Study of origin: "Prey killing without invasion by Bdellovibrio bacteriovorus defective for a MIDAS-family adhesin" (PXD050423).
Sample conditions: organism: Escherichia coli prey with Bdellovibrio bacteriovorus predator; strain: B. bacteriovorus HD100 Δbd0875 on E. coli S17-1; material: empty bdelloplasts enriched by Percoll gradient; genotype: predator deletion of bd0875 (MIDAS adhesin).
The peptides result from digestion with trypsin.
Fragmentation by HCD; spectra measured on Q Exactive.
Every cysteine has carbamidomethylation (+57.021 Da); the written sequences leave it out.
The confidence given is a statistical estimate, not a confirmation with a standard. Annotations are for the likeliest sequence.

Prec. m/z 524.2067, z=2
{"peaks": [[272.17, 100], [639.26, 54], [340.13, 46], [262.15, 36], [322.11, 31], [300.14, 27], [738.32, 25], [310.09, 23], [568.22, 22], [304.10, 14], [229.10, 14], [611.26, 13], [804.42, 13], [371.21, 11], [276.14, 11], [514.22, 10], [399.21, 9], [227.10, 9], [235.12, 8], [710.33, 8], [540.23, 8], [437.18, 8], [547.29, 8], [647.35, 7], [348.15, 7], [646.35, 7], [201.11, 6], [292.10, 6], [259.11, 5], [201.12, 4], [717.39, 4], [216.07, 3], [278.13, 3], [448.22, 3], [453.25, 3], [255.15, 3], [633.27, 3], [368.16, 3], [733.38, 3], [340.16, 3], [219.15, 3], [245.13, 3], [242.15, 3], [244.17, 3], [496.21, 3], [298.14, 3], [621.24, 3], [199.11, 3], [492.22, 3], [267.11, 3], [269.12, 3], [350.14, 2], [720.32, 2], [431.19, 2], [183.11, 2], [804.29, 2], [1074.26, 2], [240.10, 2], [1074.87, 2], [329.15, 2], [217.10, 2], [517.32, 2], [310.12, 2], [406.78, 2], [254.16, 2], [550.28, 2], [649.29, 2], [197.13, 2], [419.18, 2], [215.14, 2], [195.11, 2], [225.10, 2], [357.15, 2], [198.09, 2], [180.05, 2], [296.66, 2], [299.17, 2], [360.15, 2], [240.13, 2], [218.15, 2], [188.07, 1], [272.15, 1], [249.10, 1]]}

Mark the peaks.
310.09 y(2) | 340.13 b(3) | 437.18 b(4) | 568.22 b(5) | 639.26 b(6) | 738.32 b(7) | 322.11 b(3)-H2O | 621.24 b(6)-H2O | 720.32 b(7)-H2O | 540.23 a(5) | 611.26 a(6) | 710.33 a(7) | 300.14 int(PMA) | 399.21 int(PMAV)

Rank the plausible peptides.
- DSHPMAVMC 95%

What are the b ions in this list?
b3, b4, b5, b6 and b7.